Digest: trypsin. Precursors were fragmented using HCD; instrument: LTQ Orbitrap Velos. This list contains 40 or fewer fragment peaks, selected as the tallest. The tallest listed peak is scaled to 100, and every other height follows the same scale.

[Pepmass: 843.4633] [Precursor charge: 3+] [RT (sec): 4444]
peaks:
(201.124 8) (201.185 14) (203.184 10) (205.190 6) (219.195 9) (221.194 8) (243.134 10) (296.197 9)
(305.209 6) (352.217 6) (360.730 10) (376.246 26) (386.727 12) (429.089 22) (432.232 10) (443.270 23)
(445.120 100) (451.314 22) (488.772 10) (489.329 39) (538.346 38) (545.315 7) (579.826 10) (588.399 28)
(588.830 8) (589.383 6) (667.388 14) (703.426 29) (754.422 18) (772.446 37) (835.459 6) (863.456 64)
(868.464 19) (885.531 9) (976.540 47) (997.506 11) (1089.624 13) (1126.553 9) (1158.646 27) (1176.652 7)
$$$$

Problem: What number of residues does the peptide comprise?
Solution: The peptide has 17 residues.

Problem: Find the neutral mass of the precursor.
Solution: A neutral mass of 2527.368 Da follows from (m/z − 1.00728) × 3.

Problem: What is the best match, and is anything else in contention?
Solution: [+304.2054]-AIVDC[+57.0215]IISIIEENSESK[+304.2054]
Reliability: secure

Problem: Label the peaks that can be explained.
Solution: 201.124 = internal IS, 243.134 = internal IE, 305.209 = intact tag, 376.246 = b1, 451.314 = y1, 489.329 = b2, 538.346 = y2, 588.399 = b3, 667.388 = y3, 703.426 = b4, 754.422 = y4, 835.459 = a5, 863.456 = b5, 868.464 = y5, 976.540 = b6, 997.506 = y6, 1089.624 = b7, 1126.553 = y7, 1158.646 = b8-H2O, 1176.652 = b8

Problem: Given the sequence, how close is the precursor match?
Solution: Theoretical m/z = 843.4628, thus error = +0.6 ppm.

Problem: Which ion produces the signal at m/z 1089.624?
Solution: The peak at m/z 1089.624 is the ion b7, which here means the first 7 residues (AIVDCII), charge 1+.

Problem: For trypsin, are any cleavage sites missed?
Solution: Zero missed sites.

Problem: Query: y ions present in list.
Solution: y1, y2, y3, y4, y5, y6 and y7.